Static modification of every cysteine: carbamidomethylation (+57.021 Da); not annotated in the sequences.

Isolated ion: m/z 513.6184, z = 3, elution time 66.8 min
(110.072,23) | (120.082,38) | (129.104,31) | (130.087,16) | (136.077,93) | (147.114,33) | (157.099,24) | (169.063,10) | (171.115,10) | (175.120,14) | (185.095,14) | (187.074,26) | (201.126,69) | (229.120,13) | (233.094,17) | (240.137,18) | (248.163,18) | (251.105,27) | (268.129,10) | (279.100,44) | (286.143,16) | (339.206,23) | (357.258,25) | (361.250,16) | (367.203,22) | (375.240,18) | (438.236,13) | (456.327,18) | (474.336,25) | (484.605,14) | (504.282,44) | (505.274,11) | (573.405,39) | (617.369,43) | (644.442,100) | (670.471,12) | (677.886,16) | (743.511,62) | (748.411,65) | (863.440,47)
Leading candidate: SPSDLEAHFVPLVK [45%]
Observed mass: 1537.833 Da
Peak assignments: 147.114 is y1, 456.327 is y4, 484.605 is y13+++, 185.095 is b2, 129.104 is y1-H2O, 130.087 is y1-NH3, 157.099 is a2, 110.072 is immonium H, 120.082 is immonium F

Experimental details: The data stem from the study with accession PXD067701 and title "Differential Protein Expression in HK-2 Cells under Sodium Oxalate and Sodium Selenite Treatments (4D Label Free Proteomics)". The sample was sourced from Homo sapiens. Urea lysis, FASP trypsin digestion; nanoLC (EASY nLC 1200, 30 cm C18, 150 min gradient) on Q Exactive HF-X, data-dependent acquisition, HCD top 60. The sample: strain: HK-2; material: cells. Digest: trypsin. Ion dissociation was performed by HCD.